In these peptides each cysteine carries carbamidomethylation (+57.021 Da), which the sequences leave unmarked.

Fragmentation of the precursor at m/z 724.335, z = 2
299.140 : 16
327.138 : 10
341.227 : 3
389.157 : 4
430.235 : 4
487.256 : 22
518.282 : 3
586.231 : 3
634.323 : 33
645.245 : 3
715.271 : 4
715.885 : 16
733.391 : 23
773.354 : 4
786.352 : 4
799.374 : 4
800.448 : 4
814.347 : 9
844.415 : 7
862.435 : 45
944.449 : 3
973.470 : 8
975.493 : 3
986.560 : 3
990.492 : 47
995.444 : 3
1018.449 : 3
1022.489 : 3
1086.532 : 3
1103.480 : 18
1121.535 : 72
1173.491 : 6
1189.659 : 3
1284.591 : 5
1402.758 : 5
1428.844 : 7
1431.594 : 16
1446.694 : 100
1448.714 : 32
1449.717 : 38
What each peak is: 430.24 (y_4), 487.26 (y_5), 634.32 (y_6), 733.39 (y_7), 862.44 (y_8), 990.49 (y_9), 1121.54 (y_10), 1284.59 (y_11), 327.14 (b_2), 586.23 (b_4), 715.27 (b_5), 814.35 (b_6), 1018.45 (b_8), 844.42 (y_8-H2O), 973.47 (y_9-NH3), 299.14 (a_2), 786.35 (a_6)
Possible peptides:
  YYMQEVFGPDAK	0.99
Modified residues: none; Molecular formula: C67H94N14O20S; Share of listed intensity explained: 53%; Order not fixed by the main ion series: P9-K12

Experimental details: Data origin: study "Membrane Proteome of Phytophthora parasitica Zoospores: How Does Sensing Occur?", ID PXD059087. Sample source (organism): Phytophthora nicotianae. Recorded for this sample: material: zoospore flagella membrane fraction; time: zoospore stage; medium: V8 liquid medium, then 2% water agar for 7 days, zoospores released in water; extract: membrane-enriched (Mem-PER), SDS-PAGE gel band in-gel tryptic digest. Protease: trypsin. Spectrometer: timsTOF Pro.